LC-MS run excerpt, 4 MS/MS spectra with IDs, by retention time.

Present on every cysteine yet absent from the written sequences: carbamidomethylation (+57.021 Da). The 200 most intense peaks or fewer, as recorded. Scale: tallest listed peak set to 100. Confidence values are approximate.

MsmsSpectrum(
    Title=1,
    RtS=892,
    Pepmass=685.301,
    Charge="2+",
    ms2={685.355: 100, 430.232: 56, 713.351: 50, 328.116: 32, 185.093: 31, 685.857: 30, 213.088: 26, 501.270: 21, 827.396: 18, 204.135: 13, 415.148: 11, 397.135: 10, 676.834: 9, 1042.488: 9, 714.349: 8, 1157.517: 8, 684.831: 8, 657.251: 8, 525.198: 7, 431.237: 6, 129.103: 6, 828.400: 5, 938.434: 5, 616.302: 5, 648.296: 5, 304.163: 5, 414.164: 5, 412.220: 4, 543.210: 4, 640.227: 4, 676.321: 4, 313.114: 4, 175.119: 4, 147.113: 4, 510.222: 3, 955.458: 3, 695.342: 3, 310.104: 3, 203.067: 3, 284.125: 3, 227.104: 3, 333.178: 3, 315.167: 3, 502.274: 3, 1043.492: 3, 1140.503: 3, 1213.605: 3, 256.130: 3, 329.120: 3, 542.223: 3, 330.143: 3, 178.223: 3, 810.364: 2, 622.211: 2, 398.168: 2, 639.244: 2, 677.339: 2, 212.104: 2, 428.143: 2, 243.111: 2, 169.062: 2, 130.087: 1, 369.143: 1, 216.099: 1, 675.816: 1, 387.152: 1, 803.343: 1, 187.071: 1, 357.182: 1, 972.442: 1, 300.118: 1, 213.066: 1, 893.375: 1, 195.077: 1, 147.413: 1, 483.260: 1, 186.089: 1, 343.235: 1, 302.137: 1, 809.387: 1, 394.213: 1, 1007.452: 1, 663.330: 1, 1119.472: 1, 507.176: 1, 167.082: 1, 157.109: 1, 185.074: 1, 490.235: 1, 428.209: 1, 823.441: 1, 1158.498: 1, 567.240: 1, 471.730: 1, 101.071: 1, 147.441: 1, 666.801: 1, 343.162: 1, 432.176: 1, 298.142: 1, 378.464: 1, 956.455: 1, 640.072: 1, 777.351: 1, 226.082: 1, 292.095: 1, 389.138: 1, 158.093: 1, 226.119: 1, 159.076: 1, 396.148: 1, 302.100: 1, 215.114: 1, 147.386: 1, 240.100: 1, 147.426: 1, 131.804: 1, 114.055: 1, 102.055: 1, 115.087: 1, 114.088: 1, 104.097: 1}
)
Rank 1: (+26.02)-DADSQNPDAPEGK
Confidence in the match: 85%
Not ruled out: nothing close
Fragment ions: 101.071: imm(Q) | 102.055: imm(E) | 114.055: a(1) | 129.103: y(1)-H2O | 130.087: y(1)-NH3 | 147.113: y(1) | 159.076: int(AD-CO) | 185.093: a(2) | 187.071: int(AD) | 195.077: b(2)-H2O | 203.067: int(DS) | 204.135: y(2) | 212.104: int(NP) | 213.088: b(2) | 215.114: int(QN-CO) | 216.099: int(SQ) | 227.104: int(PE) | 243.111: int(QN) | 284.125: int(PDA) | 298.142: int(APE) | 300.118: a(3) | 310.104: b(3)-H2O | 315.167: y(3)-H2O | 328.116: b(3) | 329.120: b(3)+i | 330.143: int(SQN) | 333.178: y(3) | 357.182: y(7)^2 | 387.152: a(4) | 397.135: b(4)-H2O | 398.168: int(NPDA) | 412.220: y(4)-H2O | 415.148: b(4) | 430.232: y(4) | 431.237: y(4)+i | 483.260: y(5)-H2O | 501.270: y(5) | 502.274: y(5)+i | 510.222: int(PDAPE) | 525.198: b(5)-H2O | 543.210: b(5) | 567.240: int(PDAPEG) | 616.302: y(6) | 639.244: b(6)-H2O | 640.227: b(6)-NH3 | 657.251: b(6) | 695.342: y(7)-H2O | 713.351: y(7) | 714.349: y(7)+i | 809.387: y(8)-H2O | 810.364: y(8)-NH3 | 827.396: y(8) | 828.400: y(8)+i | 938.434: y(9)-NH3 | 955.458: y(9) | 956.455: y(9)+i | 1042.488: y(10) | 1043.492: y(10)+i | 1157.517: y(11)

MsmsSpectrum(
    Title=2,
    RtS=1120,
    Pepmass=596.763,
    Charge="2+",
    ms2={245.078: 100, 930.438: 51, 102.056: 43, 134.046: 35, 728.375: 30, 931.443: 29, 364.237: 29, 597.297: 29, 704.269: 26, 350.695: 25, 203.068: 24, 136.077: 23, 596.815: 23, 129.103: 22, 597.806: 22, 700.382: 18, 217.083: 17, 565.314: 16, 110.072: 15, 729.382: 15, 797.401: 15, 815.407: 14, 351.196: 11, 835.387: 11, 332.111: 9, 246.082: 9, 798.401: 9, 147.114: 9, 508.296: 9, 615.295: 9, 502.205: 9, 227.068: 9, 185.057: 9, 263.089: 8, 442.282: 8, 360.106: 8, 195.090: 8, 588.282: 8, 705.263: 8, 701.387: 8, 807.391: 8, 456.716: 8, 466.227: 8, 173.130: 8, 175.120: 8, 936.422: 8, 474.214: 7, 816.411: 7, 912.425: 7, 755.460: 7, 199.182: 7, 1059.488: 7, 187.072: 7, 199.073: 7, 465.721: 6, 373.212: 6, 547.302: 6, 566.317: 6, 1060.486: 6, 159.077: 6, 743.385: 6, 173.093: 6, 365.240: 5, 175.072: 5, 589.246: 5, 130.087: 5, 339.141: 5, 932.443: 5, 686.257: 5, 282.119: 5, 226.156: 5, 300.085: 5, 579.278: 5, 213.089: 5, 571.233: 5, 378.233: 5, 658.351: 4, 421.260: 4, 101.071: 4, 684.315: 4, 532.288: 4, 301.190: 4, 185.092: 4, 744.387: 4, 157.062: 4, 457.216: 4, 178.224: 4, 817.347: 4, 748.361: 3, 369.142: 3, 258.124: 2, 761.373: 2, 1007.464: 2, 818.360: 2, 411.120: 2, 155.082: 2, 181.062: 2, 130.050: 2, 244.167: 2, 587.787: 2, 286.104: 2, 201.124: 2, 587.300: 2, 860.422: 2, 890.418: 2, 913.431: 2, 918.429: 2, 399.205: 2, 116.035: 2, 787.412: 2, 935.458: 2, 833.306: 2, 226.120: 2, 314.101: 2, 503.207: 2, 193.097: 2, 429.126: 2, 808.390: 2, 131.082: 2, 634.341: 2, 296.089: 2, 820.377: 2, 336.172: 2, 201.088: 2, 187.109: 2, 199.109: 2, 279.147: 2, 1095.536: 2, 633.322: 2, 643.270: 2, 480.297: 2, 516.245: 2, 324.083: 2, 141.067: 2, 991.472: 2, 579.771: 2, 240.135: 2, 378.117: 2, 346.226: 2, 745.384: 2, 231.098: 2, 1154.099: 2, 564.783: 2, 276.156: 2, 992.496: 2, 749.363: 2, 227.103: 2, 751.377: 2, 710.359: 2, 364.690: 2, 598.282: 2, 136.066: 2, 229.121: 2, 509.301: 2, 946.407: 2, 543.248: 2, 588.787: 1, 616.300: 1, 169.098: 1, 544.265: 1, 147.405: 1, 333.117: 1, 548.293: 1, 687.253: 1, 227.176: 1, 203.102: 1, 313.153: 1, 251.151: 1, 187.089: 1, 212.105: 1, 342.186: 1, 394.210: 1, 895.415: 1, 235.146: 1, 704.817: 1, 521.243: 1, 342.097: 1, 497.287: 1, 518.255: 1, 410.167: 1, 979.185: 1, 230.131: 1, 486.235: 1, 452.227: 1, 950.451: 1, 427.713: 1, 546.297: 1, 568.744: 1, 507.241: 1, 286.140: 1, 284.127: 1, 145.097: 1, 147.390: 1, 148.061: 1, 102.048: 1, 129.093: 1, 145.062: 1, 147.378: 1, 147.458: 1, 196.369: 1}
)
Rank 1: IIHGSGYSDED
Confidence in the match: 99%
Not ruled out: nothing close
Fragment ions: 102.056: imm(E) | 110.072: imm(H) | 116.035: y(1)-H2O | 134.046: y(1) | 136.077: imm(Y) | 145.062: int(GS) | 175.072: int(SD-CO) | 185.057: int(SD-H2O) | 195.090: int(HG) | 199.182: a(2) | 203.068: int(SD) | 227.176: b(2) | 245.078: y(2)-H2O | 246.082: y(2)-H2O+i | 251.151: int(IH) | 263.089: y(2) | 282.119: int(HGS) | 314.101: int(SDE-H2O) | 332.111: int(SDE) | 333.117: int(SDE)+i | 339.141: int(HGSG) | 346.226: b(3)-H2O | 360.106: y(3)-H2O | 364.237: b(3) | 364.690: b(7)^2 | 365.240: b(3)+i | 378.117: y(3) | 399.205: b(8)-H2O^2 | 421.260: b(4) | 456.716: b(9)-H2O^2 | 457.216: b(9)-H2O^2+i | 465.721: b(9)^2 | 480.297: a(5) | 508.296: b(5) | 509.301: b(5)+i | 521.243: b(10)-H2O^2 | 547.302: b(6)-H2O | 565.314: b(6) | 566.317: b(6)+i | 700.382: a(7) | 701.387: a(7)+i | 710.359: b(7)-H2O | 728.375: b(7) | 729.382: b(7)+i | 787.412: a(8) | 797.401: b(8)-H2O | 798.401: b(8)-H2O+i | 815.407: b(8) | 816.411: b(8)+i | 912.425: b(9)-H2O | 913.431: b(9)-H2O+i | 930.438: b(9) | 931.443: b(9)+i | 932.443: b(9)+2i | 1059.488: b(10) | 1060.486: b(10)+i

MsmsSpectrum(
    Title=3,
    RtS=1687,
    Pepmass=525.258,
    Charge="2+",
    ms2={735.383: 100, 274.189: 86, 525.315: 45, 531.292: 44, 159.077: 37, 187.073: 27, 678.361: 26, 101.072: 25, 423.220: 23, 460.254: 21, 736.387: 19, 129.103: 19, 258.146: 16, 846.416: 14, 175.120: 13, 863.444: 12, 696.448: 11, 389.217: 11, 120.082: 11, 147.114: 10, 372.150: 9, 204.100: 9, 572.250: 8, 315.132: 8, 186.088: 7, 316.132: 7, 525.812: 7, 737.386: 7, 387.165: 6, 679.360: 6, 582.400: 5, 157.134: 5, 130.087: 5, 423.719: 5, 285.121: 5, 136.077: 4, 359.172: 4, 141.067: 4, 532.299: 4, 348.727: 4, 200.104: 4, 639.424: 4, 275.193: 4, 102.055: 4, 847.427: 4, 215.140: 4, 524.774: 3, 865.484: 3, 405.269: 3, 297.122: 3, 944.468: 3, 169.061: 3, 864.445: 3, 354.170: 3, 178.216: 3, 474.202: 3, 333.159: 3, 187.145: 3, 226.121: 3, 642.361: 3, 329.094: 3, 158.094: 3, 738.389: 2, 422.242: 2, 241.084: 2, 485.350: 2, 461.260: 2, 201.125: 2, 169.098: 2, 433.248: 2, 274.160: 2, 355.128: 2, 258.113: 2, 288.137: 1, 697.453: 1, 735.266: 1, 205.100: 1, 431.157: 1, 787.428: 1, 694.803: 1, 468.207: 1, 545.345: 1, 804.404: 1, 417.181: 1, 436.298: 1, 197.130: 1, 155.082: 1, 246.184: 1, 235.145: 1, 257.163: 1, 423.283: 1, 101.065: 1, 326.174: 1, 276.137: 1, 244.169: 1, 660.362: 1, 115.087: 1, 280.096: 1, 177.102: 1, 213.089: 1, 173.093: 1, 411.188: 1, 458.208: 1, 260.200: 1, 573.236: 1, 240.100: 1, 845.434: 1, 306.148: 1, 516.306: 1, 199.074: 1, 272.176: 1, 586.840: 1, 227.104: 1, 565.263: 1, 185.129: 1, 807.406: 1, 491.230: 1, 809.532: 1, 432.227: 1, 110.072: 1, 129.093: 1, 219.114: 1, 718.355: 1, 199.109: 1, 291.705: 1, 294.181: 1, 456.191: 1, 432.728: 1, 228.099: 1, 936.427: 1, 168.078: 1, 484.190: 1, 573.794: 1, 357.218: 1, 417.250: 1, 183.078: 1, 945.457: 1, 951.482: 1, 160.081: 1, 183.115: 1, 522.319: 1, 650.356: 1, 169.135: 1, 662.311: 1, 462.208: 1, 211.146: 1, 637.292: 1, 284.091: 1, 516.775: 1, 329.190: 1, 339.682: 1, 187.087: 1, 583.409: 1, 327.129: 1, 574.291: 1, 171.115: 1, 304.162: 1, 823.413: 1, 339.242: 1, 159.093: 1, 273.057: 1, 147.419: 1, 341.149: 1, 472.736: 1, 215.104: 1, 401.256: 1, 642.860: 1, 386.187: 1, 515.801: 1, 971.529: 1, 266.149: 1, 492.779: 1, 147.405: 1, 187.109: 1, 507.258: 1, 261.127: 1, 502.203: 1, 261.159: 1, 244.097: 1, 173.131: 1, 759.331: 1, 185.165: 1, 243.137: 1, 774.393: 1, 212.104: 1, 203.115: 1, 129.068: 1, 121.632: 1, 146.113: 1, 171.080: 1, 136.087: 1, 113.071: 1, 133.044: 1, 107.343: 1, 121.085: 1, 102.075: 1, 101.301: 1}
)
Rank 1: DAQGFAADVR
Confidence in the match: 99%
Not ruled out: nothing close
Fragment ions: 101.072: imm(Q) | 102.075: imm(Q)+i | 120.082: imm(F) | 121.085: imm(F)+i | 158.094: y(1)-NH3 | 159.077: a(2) | 160.081: a(2)+i | 169.061: b(2)-H2O | 175.120: y(1) | 177.102: int(GF-CO) | 186.088: int(QG) | 187.073: b(2) | 187.109: int(DV-CO) | 200.104: int(AQ) | 205.100: int(GF) | 215.104: int(DV) | 219.114: int(FA) | 257.163: y(2)-NH3 | 258.113: int(AAD) | 266.149: y(5)^2 | 274.189: y(2) | 275.193: y(2)+i | 276.137: int(GFA) | 297.122: b(3)-H2O | 315.132: b(3) | 333.159: int(QGF) | 339.682: y(6)^2 | 355.128: b(4)-NH3 | 372.150: b(4) | 389.217: y(3) | 423.220: y(8)-H2O^2 | 423.719: y(8)-H2O^2+i | 432.227: y(8)^2 | 432.728: y(8)^2+i | 460.254: y(4) | 461.260: y(4)+i | 531.292: y(5) | 532.299: y(5)+i | 572.250: b(6)-H2O | 573.236: b(6)-NH3 | 678.361: y(6) | 679.360: y(6)+i | 718.355: y(7)-NH3 | 735.383: y(7) | 736.387: y(7)+i | 737.386: y(7)+2i | 738.389: y(7)+3i | 845.434: y(8)-H2O | 846.416: y(8)-NH3 | 847.427: y(8)-NH3+i | 863.444: y(8) | 864.445: y(8)+i

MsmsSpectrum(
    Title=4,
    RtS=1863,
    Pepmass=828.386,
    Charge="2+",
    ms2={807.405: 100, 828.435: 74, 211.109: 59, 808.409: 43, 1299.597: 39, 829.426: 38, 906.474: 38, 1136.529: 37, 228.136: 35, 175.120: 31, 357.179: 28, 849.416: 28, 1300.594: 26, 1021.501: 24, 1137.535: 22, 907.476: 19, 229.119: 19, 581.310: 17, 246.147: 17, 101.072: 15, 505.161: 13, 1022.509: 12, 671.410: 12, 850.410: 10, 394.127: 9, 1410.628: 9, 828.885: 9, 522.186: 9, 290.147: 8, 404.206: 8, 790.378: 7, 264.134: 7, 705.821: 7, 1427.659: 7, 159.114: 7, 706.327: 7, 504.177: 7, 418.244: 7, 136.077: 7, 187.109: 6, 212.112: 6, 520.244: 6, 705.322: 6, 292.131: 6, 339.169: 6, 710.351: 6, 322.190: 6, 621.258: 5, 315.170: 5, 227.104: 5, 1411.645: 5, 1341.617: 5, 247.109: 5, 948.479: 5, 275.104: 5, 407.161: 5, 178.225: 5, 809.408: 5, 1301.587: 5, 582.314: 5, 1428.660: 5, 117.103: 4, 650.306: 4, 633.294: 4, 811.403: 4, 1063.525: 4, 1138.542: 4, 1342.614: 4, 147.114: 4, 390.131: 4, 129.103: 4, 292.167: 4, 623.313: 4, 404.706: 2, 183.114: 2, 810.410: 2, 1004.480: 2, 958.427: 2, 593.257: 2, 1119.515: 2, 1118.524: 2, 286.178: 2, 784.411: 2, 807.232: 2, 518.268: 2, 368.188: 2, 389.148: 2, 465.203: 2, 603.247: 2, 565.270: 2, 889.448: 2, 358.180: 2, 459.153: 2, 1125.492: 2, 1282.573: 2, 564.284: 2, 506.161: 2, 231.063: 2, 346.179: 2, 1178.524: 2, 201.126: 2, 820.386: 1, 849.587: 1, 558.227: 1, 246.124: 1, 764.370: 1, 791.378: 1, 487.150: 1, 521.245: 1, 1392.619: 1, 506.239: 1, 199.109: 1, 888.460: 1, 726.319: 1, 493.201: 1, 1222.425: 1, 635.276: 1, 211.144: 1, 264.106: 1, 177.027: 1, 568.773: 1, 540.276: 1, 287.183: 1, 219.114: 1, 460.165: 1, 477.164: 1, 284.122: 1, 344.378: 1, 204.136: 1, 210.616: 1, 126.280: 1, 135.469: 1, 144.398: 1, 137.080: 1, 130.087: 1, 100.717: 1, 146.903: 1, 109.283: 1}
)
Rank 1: (+42.01)-SVQYDDVPEYKDR
Confidence in the match: 90%
Not ruled out: nothing close
Fragment ions: 101.072: imm(Q) | 136.077: imm(Y) | 137.080: imm(Y)+i | 175.120: y(1) | 199.109: int(PE-CO) | 201.126: a(2) | 211.109: b(2)-H2O | 212.112: b(2)-H2O+i | 227.104: int(PE) | 228.136: int(VQ) | 229.119: b(2) | 231.063: int(DD) | 264.134: int(QY-CO) | 290.147: y(2) | 292.131: int(QY) | 292.167: int(YK) | 339.169: b(3)-H2O | 357.179: b(3) | 358.180: b(3)+i | 394.127: int(YDD) | 404.206: y(6)^2 | 404.706: y(6)^2+i | 407.161: int(QYD) | 418.244: y(3) | 493.201: int(YDDV) | 518.268: int(PEYK) | 520.244: b(4) | 521.245: b(4)+i | 522.186: int(QYDD) | 564.284: y(4)-NH3 | 568.773: y(9)^2 | 581.310: y(4) | 582.314: y(4)+i | 633.294: int(PEYKD) | 635.276: b(5) | 650.306: y(10)^2 | 705.322: y(11)-H2O^2 | 705.821: y(11)-NH3^2 | 706.327: y(11)-NH3^2+i | 710.351: y(5) | 790.378: y(6)-NH3 | 791.378: y(6)-NH3+i | 807.405: y(6) | 808.409: y(6)+i | 809.408: y(6)+2i | 810.410: y(6)+3i | 888.460: y(7)-H2O | 889.448: y(7)-NH3 | 906.474: y(7) | 907.476: y(7)+i | 1004.480: y(8)-NH3 | 1021.501: y(8) | 1022.509: y(8)+i | 1118.524: y(9)-H2O | 1119.515: y(9)-H2O+i | 1136.529: y(9) | 1137.535: y(9)+i | 1138.542: y(9)+2i | 1282.573: y(10)-NH3 | 1299.597: y(10) | 1300.594: y(10)+i | 1301.587: y(10)+2i | 1410.628: y(11)-NH3 | 1411.645: y(11)-NH3+i | 1427.659: y(11) | 1428.660: y(11)+i

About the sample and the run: Sample conditions: run type: standard; material: synthetic tryptic peptide pool. Instrument = Orbitrap Fusion ETD; fragmentation = HCD. The peptides are synthetic standards.